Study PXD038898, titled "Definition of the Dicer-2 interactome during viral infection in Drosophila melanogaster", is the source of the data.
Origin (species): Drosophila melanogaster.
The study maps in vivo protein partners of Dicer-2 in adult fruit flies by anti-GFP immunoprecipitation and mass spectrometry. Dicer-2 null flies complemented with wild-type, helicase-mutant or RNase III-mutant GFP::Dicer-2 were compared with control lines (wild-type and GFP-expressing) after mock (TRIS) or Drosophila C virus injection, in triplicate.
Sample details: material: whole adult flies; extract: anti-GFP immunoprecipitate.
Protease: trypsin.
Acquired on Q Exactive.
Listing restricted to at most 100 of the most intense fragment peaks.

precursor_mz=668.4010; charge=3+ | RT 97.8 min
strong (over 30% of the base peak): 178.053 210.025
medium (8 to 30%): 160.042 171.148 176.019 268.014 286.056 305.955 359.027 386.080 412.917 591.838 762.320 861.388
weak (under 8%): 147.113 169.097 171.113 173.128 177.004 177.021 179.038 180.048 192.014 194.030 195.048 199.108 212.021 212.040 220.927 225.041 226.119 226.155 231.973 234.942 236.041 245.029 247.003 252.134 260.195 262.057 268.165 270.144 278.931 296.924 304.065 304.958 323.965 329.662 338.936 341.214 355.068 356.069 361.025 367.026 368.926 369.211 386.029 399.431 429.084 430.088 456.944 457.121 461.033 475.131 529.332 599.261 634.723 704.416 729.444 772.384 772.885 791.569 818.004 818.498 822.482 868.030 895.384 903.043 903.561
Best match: TPAVVKPKPPSATSIPATLK (prob. 0.90)
PTMs: none
Formula: C92H159N23O26
Calculated monoisotopic mass: 2002.1827 Da
Matched intensity: 13%
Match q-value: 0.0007
Protein: Pre-mRNA-processing factor 19 (Prp19, Q7KLW9)
Location: 57-76
Protein's organism: Drosophila melanogaster
Observed mass: 2002.181 Da
Residues whose order the peaks leave open: T1-P2, V5-K6, P7-K8, P9-T13, S14-I15, P16-T18
Labelled peaks:
147.113 → y1
171.113 → a2
199.108 → b2
252.134 → b3-H2O
260.195 → y2
270.144 → b3
341.214 → a4
369.211 → b4
529.332 → y5
591.838 → y12^2
704.416 → y14^2
729.444 → y7
818.004 → y16^2
818.498 → y16^2 M+1
903.043 → y18^2